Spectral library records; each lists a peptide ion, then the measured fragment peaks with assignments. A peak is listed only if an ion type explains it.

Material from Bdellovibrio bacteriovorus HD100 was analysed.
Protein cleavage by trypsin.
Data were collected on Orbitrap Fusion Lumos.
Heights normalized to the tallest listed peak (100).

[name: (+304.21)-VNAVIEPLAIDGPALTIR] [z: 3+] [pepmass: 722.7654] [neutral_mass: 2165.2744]
{175.119, 2.58} [y1+]
{183.149, 18.24} [int PL-CO]
{211.143, 15.42} [int PL]
{215.138, 2.31} [int LT]
{226.118, 1.95} [int GPA]
{243.133, 7.27} [int IE]
{282.180, 20.43} [int PLA]
{288.203, 3.97} [y2+]
{305.214, 3.20} [whole tag]
{322.175, 2.44} [int IEP-H2O]
{340.186, 2.95} [int IEP]
{376.289, 3.02} [a1+]
{389.250, 7.00} [y3+]
{404.282, 10.21} [b1+]
{502.335, 2.79} [y4+]
{510.291, 3.64} [int PLAID]
{518.324, 21.00} [b2+]
{561.365, 7.35} [a3+]
{589.361, 71.53} [b3+]
{660.433, 10.73} [a4+]
{670.422, 15.15} [y6+]
{688.430, 100.00} [b4+]
{709.436, 1.88} [y7-H2O+]
{710.424, 2.61} [y7-NH3+]
{727.444, 82.57} [y7+]
{801.512, 31.98} [b5+]
{824.459, 2.78} [y8-H2O+]
{842.470, 40.31} [y8+]
{930.555, 52.10} [b6+]
{955.555, 23.02} [y9+]
{1026.590, 25.54} [y10+]
{1139.671, 7.85} [y11+]
{1236.726, 27.29} [y12+]
{1478.849, 2.82} [y14+]
Confidence: 99%